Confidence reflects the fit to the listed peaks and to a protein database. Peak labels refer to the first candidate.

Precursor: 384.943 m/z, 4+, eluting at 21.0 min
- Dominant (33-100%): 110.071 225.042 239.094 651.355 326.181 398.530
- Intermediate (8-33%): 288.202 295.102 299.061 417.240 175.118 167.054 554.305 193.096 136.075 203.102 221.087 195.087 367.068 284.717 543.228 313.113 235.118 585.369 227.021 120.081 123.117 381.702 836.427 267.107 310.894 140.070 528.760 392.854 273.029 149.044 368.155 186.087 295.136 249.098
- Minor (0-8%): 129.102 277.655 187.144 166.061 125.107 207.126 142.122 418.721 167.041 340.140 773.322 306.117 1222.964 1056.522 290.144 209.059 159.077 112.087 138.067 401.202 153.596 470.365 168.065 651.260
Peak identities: {"y1": 175.12, "y2": 288.20, "y3": 417.24, "y4": 554.31, "y4++": 277.66, "y5": 651.36, "y5++": 326.18, "y7": 836.43, "y7++": 418.72, "y9": 1056.52, "y9++": 528.76, "y10+++": 398.53, "a2": 187.14, "TEH internal": 368.16, "immonium H": 110.07, "immonium R-NH3": 112.09, "immonium Y": 136.08}
Call: LTEHGYGQPHELR
Estimated probability: 99%
Other possibilities: nothing close
Formula: C67H101N21O21 | Explained intensity: 40% | Bond coverage: 8 of 12 | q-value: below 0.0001 | Protein match: Putative restriction endonuclease domain-containing protein (NITMOv2_3269, A0A0K2GFC9) | Position in protein: 148-160 | Protein's organism: Nitrospira moscoviensis | Measured neutral mass: 1535.743 Da

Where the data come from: This one is from Nitrospira moscoviensis. Experimental condition: run type: fraction series; strain: M-1; genome: NZ_CP011801.1; material: cells; medium: NOB mineral salts medium with nitrite; setting: membrane bioreactor, steady state; extract: soluble protein fraction, high pH reversed-phase fractionated; fraction: high pH fraction 8. For digestion, trypsin was used. Spectrometer: Q Exactive.